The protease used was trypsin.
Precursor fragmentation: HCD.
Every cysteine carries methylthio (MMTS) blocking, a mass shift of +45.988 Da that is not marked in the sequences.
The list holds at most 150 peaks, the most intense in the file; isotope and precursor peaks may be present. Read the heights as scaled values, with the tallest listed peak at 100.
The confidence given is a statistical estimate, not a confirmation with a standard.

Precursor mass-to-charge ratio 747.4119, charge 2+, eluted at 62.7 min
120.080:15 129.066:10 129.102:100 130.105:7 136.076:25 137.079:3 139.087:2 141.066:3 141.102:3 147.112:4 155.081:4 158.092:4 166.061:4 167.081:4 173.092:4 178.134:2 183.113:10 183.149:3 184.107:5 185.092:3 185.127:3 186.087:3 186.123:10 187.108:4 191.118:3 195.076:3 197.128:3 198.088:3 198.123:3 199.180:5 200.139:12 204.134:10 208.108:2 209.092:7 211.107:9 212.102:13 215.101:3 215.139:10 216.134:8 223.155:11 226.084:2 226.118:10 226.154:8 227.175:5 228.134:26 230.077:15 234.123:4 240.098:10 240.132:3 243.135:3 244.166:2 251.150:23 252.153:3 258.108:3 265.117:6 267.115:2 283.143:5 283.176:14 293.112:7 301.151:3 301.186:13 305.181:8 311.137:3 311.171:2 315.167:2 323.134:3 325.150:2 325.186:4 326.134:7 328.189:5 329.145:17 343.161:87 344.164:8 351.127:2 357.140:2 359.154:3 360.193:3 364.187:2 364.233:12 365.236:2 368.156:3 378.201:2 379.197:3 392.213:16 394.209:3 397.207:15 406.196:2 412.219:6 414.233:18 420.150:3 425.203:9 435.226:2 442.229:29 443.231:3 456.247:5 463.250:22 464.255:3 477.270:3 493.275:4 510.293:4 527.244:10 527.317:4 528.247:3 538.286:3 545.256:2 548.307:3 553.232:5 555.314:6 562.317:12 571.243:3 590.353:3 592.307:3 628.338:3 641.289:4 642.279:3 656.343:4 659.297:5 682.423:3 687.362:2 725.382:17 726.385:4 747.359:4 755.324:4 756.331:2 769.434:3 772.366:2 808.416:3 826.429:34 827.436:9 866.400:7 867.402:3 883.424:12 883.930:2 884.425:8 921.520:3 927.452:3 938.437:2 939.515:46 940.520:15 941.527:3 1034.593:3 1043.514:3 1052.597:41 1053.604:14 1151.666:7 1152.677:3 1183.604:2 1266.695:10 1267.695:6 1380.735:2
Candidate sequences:
1) LNDVILTYVASTGK [0.99]
Modifications: none
Precursor mass error: -3.0 ppm
Share of listed intensity explained: 62%
Bonds covered: 13 of 13
Neutral mass: 1492.809 Da
Order taken from the database: none
Assignments: 129.102 -> y(1)-H2O+, 130.105 -> y(1)-H2O+ iso1, 136.076 -> immonium Y, 137.079 -> immonium Y iso1, 147.112 -> y(1)+, 186.123 -> y(2)-H2O+, 187.108 -> y(2)-NH3+, 197.128 -> internal LT-H2O, 199.180 -> internal IL-CO, 200.139 -> a(2)+, 204.134 -> y(2)+, 211.107 -> b(2)-NH3+, 215.101 -> internal DV, 215.139 -> internal LT, 227.175 -> internal IL, 228.134 -> b(2)+, 230.077 -> internal ND, 265.117 -> internal TY, 305.181 -> y(3)+, 315.167 -> a(3)+, 325.150 -> b(3)-H2O+, 326.134 -> b(3)-NH3+, 328.189 -> internal DVI, 329.145 -> internal NDV, 343.161 -> b(3)+, 344.164 -> b(3)+ iso1, 360.193 -> internal LTY-H2O, 364.187 -> internal TYV, 378.201 -> internal LTY, 392.213 -> y(4)+, 414.233 -> a(4)+, 425.203 -> b(4)-NH3+, 435.226 -> internal TYVA, 442.229 -> b(4)+, 443.231 -> b(4)+ iso1, 463.250 -> y(5)+, 464.255 -> y(5)+ iso1, 477.270 -> internal LTYV, 527.317 -> a(5)+, 538.286 -> b(5)-NH3+, 555.314 -> b(5)+, 562.317 -> y(6)+, 725.382 -> y(7)+, 726.385 -> y(7)+ iso1, 808.416 -> y(8)-H2O+, 826.429 -> y(8)+, 827.436 -> y(8)+ iso1, 939.515 -> y(9)+, 940.520 -> y(9)+ iso1, 941.527 -> y(9)+ iso2, 1034.593 -> y(10)-H2O+, 1052.597 -> y(10)+, 1053.604 -> y(10)+ iso1, 1151.666 -> y(11)+, 1152.677 -> y(11)+ iso1, 1266.695 -> y(12)+, 1267.695 -> y(12)+ iso1, 1380.735 -> y(13)+